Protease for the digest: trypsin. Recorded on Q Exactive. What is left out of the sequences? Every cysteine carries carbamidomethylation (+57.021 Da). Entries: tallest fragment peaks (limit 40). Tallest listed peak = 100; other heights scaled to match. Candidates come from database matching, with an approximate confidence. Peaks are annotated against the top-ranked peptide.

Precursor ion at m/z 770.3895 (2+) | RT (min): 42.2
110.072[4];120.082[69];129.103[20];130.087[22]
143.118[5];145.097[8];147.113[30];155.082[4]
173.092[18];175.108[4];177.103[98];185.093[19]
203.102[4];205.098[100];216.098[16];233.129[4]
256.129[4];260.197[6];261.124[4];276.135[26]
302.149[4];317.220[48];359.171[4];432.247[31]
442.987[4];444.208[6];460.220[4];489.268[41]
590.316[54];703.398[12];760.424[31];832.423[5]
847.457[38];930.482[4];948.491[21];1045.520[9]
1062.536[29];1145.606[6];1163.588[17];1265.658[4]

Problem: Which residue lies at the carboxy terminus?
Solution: The residue is lysine (K).

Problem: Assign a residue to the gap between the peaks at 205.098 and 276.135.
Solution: They sit 71.037 apart, and that matches alanine (A) (residue mass 71.037).

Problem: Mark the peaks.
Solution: y1 = 147.113 | y2 = 260.197 | y3 = 317.220 | y4 = 432.247 | y5 = 489.268 | y6 = 590.316 | y7 = 703.398 | y8 = 760.424 | y9 = 847.457 | y11 = 1062.536 | y12 = 1163.588 | b2 = 205.098 | b3 = 276.135 | y1-H2O = 129.103 | y1-NH3 = 130.087 | y10-H2O = 930.482 | y11-NH3 = 1045.520 | b4-H2O = 359.171 | b5-H2O = 460.220 | a2 = 177.103 | int(AT-CO) = 145.097 | int(AT-H2O) = 155.082 | int(AT) = 173.092 | int(TT-CO) = 175.108 | int(TT-H2O) = 185.093 | int(TT) = 203.102 | int(TN) = 216.098 | F immonium = 120.082

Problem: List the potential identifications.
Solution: GFATTNTSGITGDGIK (confidence 99%)

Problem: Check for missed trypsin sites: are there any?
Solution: None.